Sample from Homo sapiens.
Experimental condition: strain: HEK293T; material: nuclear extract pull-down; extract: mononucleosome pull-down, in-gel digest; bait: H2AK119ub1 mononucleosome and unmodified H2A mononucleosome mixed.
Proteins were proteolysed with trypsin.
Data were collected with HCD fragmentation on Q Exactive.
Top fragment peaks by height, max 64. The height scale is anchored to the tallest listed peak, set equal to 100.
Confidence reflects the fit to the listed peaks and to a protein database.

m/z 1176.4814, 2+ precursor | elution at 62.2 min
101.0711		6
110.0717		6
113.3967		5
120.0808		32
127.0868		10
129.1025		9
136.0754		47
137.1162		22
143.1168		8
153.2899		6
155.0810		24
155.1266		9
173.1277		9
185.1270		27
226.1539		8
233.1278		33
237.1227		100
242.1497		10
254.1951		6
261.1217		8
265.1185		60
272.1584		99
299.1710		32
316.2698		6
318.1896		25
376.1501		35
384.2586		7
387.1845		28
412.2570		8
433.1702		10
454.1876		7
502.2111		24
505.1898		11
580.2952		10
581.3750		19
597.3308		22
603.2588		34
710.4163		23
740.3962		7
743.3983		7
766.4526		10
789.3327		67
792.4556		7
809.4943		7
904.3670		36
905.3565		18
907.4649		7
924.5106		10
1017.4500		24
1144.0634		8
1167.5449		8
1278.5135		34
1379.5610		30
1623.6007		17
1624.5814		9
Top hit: TYFGPYDETTC(+57.02)IDWTDDSR(+10.01)
Reliability: 0.99
Other candidates: none
Modifications: carbamidomethylation on C11 and a heavy SILAC label on R19
Monoisotopic mass: 2350.9564 Da
Precursor mass error: -3.5 ppm
Cleavages seen: 11 of 18
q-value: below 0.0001
Organism: Homo sapiens
Neutral mass: 2350.948 Da
Order not shown by the fragments: T1-Y2, F3-E8, T10-C11
Interpreted peaks:
101.0711		6 = ?
110.0717		6 = ?
113.3967		5 = ?
120.0808		32 = immonium F
127.0868		10 = int. GP-CO
129.1025		9 = ?
136.0754		47 = immonium Y
137.1162		22 = ?
143.1168		8 = ?
153.2899		6 = ?
155.0810		24 = int. GP
155.1266		9 = ?
173.1277		9 = ?
185.1270		27 = y1
226.1539		8 = ?
233.1278		33 = int. PY-CO
237.1227		100 = a2
242.1497		10 = ?
254.1951		6 = ?
261.1217		8 = int. PY
265.1185		60 = b2
272.1584		99 = y2
299.1710		32 = ?
316.2698		6 = ?
318.1896		25 = ?
376.1501		35 = int. PYD
384.2586		7 = ?
387.1845		28 = y3
412.2570		8 = ?
433.1702		10 = int. GPYD
454.1876		7 = ?
502.2111		24 = y4
505.1898		11 = int. PYDE
580.2952		10 = ?
581.3750		19 = ?
597.3308		22 = ?
603.2588		34 = y5
710.4163		23 = ?
740.3962		7 = ?
743.3983		7 = ?
766.4526		10 = ?
789.3327		67 = y6
792.4556		7 = ?
809.4943		7 = ?
904.3670		36 = y7
905.3565		18 = ?
907.4649		7 = ?
924.5106		10 = ?
1017.4500		24 = y8
1144.0634		8 = ?
1167.5449		8 = ?
1278.5135		34 = y10
1379.5610		30 = y11
1623.6007		17 = ?
1624.5814		9 = ?